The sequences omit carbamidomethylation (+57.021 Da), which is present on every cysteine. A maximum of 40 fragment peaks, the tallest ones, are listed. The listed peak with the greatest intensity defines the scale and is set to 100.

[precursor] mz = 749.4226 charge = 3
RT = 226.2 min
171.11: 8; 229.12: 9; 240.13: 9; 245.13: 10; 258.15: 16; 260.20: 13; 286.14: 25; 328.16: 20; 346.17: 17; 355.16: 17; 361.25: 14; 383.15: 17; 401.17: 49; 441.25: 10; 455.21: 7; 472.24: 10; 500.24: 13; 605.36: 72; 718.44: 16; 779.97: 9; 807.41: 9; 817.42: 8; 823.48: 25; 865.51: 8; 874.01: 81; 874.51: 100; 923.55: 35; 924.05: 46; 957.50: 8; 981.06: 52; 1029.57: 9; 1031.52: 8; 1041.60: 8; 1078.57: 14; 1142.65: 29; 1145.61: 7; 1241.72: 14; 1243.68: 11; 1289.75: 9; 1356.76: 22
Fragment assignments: y2 (260.20) | y3 (361.25) | y5 (605.36) | y6 (718.44) | y11 (1289.75) | y13++ (779.97) | y14++ (823.48) | y15++ (874.01) | y16++ (923.55) | y17++ (981.06) | b3 (286.14) | b4 (401.17) | b5 (500.24) | b9 (957.50) | y15-NH3++ (865.51) | b4-H2O (383.15) | a3 (258.15) | a5 (472.24) | internal-GL (171.11) | internal-LD (229.12) | internal-PF (245.13) | internal-PFT-H2O (328.16) | internal-PFT (346.17) | y15++ isotope (874.51) | y16++ isotope (924.05)
Interpretation: N(deam)GLDVTSLRPFDLVIPFTIK (confidence 0.99)
Molecular formula: C105H168N24O30 | Explained intensity: 79% | Backbone bonds with an ion: 10 of 19 | From protein: Filamin-A (FLNA, P21333) | Protein positions: 1781-1800

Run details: Taxon: Homo sapiens. Recorded for this sample: material: peripheral blood mononuclear cell nuclear extract; treatment: none (nuclear proteome); extract: nuclear extract, FASP digest; method: label-free, UPS2 spike-in. Fragmentation = HCD.